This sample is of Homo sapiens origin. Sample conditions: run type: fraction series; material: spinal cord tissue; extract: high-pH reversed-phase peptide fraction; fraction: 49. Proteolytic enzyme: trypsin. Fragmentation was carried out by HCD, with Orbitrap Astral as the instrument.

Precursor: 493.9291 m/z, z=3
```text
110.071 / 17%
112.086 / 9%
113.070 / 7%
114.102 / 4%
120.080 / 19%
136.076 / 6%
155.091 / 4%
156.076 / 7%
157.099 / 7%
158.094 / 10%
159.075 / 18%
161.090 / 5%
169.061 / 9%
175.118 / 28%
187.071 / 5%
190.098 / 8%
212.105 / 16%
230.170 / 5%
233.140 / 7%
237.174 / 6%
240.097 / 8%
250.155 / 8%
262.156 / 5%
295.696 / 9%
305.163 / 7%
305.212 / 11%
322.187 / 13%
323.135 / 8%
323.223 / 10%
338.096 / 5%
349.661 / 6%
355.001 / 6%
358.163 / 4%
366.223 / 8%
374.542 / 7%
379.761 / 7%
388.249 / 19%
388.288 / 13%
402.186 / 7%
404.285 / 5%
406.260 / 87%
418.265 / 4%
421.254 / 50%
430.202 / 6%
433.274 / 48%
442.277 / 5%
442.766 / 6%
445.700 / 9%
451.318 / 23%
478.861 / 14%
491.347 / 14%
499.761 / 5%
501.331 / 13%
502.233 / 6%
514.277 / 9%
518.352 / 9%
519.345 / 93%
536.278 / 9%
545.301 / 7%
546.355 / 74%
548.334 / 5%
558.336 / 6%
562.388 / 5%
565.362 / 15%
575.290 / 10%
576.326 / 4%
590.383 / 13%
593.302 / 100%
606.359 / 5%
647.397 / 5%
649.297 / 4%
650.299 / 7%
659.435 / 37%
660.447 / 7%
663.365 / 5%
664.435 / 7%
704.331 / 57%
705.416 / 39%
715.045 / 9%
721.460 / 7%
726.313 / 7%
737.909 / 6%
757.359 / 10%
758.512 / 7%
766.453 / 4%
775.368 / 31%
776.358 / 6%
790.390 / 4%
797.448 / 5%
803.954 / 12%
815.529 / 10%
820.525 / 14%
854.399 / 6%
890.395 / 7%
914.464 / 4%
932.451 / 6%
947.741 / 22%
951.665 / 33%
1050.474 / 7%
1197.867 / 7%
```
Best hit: [+304.2071]-TLADAE[-18.0106]GDVFR
ID confidence: 90%
Other candidates: none
Cleavages seen: 10 of 10
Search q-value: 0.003
Taxon: Homo sapiens
Precursor neutral mass: 1478.765 Da
Identified fragments: 593.302 (y5); 519.345 (b2); 406.260 (b1); 704.331 (y6); 421.254 (y3); 705.416 (b4); 775.368 (y7); 175.118 (y1); 120.080 (immonium F); 159.075 (internal-AD-CO); 491.347 (a2); 501.331 (b2-H2O); 322.187 (y2); 590.383 (b3); 305.212 (tag ion); 575.290 (y5-H2O); 158.094 (y1-NH3); 757.359 (y7-H2O); 169.061 (internal-E[-18.0106]G); 536.278 (y4); 112.086 (immonium R-NH3); 445.700 (y8 2+); 240.097 (internal-AE[-18.0106]G); 890.395 (y8); 305.163 (y2-NH3); 562.388 (a3); 187.071 (internal-AD)